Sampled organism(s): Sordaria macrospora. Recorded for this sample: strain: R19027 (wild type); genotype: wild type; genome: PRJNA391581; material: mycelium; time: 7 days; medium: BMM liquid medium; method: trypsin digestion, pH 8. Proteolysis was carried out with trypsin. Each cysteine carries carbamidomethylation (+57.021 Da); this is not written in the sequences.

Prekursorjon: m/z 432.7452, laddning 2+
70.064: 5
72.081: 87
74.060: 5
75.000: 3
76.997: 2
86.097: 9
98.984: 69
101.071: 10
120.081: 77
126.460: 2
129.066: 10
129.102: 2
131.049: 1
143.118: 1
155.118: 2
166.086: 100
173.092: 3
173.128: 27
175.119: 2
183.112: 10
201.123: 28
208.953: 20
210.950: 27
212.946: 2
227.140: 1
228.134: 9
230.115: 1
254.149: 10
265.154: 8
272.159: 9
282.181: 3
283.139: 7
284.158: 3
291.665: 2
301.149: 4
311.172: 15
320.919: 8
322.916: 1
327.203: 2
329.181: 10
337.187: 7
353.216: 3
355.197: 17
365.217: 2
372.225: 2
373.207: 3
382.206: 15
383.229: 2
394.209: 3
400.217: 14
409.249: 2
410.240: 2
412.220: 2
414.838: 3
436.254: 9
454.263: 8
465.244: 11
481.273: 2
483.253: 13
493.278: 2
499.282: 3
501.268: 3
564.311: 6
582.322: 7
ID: GAVTAVTVF
How sure: confident, 99%
PTMs: none
Formula: C40H65N9O12
Calculated mass: 863.4753 Da
Matched intensity: 63%
From protein: Uncharacterized protein (SMACR_00206, A0A8S9A4A3)
Residues: 534-542
Protein's organism: Sordaria macrospora
Stretches of unproven order: G1-A2
Interpreted peaks: 166.09: y1 | 72.08: immonium V | 120.08: immonium F | 201.12: internal VT | 173.13: internal VT-CO | 382.21: b5-H2O | 311.17: b4-H2O | 400.22: b5 | 254.15: internal AVT-H2O | 183.11: internal VT-H2O | 101.07: a2 | 329.18: b4 | 129.07: b2 | 272.16: internal AVT | 228.13: b3 | 265.15: y2 | 582.32: b7-H2O | 74.06: immonium T | 373.21: internal TAVT | 499.28: b6 | 173.09: internal TA | 372.23: a5 | 481.27: b6-H2O